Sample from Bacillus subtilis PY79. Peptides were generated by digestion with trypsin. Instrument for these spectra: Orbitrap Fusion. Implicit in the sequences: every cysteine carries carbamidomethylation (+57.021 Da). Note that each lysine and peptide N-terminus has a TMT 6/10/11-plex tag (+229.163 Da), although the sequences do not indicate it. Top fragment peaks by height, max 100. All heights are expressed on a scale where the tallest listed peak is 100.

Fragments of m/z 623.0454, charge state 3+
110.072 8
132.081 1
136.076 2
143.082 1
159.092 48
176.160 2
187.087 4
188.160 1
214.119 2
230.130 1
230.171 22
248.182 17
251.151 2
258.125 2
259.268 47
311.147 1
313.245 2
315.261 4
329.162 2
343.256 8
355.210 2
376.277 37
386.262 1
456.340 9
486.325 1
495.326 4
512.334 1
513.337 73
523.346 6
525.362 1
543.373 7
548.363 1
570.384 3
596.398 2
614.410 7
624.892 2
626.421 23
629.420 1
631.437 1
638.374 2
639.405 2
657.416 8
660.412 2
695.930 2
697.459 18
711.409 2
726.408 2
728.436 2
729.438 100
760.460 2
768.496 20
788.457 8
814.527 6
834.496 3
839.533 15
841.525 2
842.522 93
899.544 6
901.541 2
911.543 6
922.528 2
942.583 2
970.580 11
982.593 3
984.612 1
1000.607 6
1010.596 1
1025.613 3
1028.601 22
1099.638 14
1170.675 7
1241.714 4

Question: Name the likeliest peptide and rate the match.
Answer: {"LLSADLWAAALHK": 0.99}

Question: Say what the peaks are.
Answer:
- 110.072: imm(H)
- 143.082: AA internal
- 159.092: imm(W)
- 214.119: AAA internal
- 230.130: WA-CO internal
- 230.171: intact tag
- 251.151: LH internal
- 258.125: WA internal
- 315.261: a1
- 329.162: WAA internal
- 343.256: b1
- 376.277: y1
- 456.340: b2
- 495.326: y2-H2O
- 513.337: y2
- 525.362: b3-H2O
- 543.373: b3
- 596.398: b4-H2O
- 614.410: b4
- 626.421: y3
- 697.459: y4
- 729.438: b5
- 768.496: y5
- 814.527: a6
- 839.533: y6
- 842.522: b6
- 1000.607: a7
- 1010.596: b7-H2O
- 1025.613: y7
- 1028.601: b7
- 1099.638: b8
- 1170.675: b9
- 1241.714: b10

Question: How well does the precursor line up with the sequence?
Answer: We calculate m/z 623.0450, so the error is +0.6 ppm.

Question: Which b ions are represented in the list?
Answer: b1, b2, b3, b4, b5, b6, b7, b8, b9 and b10.